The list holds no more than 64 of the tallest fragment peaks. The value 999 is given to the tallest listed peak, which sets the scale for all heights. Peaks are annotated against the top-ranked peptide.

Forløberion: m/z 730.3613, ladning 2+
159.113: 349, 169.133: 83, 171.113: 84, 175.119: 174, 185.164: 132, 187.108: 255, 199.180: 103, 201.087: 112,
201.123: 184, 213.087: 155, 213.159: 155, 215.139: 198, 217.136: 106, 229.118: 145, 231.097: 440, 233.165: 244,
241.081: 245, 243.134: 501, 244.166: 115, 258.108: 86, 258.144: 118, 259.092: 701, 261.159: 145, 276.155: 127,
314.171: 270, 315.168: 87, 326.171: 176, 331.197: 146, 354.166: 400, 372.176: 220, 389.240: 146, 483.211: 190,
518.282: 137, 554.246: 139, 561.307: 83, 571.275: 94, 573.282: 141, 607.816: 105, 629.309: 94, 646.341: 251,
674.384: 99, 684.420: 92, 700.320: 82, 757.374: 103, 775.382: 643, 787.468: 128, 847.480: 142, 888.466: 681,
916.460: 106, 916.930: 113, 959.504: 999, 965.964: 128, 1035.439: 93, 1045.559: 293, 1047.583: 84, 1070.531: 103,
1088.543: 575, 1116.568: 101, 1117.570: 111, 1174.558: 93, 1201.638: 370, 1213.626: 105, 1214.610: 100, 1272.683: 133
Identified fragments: 276.155 y2 | 389.240 y3 | 518.282 y4 | 646.341 y5 | 775.382 y6 | 888.466 y7 | 959.504 y8 | 1088.543 y9 | 1201.638 y10 | 259.092 b2 | 372.176 b3 | 258.144 y2-H2O | 629.309 y5-NH3 | 757.374 y6-H2O | 1070.531 y9-H2O | 241.081 b2-H2O | 354.166 b3-H2O | 483.211 b4-H2O | 554.246 b5-H2O | 231.097 a2 | 201.087 internal-EA | 215.139 internal-EL-CO | 243.134 internal-EL | 258.108 internal-EQ | 314.171 internal-LEA
Peptide: EELEALEQELEK
Confidence: near certain, 99%
PTMs: none
Calculated monoisotopic mass: 1458.7090 Da
Backbone bonds with an ion: 9 of 11
Neutral mass: 1458.708 Da

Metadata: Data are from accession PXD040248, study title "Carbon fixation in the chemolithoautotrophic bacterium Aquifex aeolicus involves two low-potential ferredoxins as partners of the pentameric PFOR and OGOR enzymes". In terms of species, the sample is from Aquifex aeolicus. Sample details: strain: VF5; material: cells; medium: SME mineral medium with thiosulfate under H2/CO2; time: late exponential phase; extract: total protein extract (5% SDS), S-Trap digestion. The peptides result from digestion with trypsin. The instrument in this experiment was Q Exactive; ions were fragmented by HCD.